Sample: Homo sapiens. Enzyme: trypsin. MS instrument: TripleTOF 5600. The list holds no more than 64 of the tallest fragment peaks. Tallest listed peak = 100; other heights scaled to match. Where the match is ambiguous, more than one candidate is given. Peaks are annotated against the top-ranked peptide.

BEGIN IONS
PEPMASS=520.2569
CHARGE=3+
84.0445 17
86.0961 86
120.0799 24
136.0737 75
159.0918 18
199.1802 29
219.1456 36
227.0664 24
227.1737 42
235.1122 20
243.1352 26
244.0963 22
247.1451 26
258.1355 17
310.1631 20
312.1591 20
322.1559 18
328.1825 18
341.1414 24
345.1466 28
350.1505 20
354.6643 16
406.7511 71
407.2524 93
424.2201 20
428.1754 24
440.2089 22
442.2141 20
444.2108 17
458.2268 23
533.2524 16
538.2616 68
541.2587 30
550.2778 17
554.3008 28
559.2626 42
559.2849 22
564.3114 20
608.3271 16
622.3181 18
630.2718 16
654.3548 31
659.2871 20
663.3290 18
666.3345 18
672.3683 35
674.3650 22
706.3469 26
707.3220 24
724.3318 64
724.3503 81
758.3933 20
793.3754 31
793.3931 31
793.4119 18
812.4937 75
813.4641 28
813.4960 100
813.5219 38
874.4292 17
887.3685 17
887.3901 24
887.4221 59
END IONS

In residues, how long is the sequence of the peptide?
It contains 12 residues.

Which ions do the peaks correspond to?
* 424.2201 = y3 +NYK
* 538.2616 = y4 +N
* 724.3503 = y5 +W
* 887.3901 = y6 +Y
* 444.2108 = y6^2
* 458.2268 = b4
* 559.2626 = b5 +T
* 672.3683 = b6 +L
* 707.3220 = y5-NH3
* 440.2089 = b4-H2O
* 541.2587 = b5-H2O
* 654.3548 = b6-H2O
* 84.0445 = Imm-Q-NH3
* 86.0961 = Imm-L/I
* 136.0737 = Imm-Y
* 159.0918 = Imm-W

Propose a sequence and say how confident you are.
- ITQDTLYWNNYK (99%)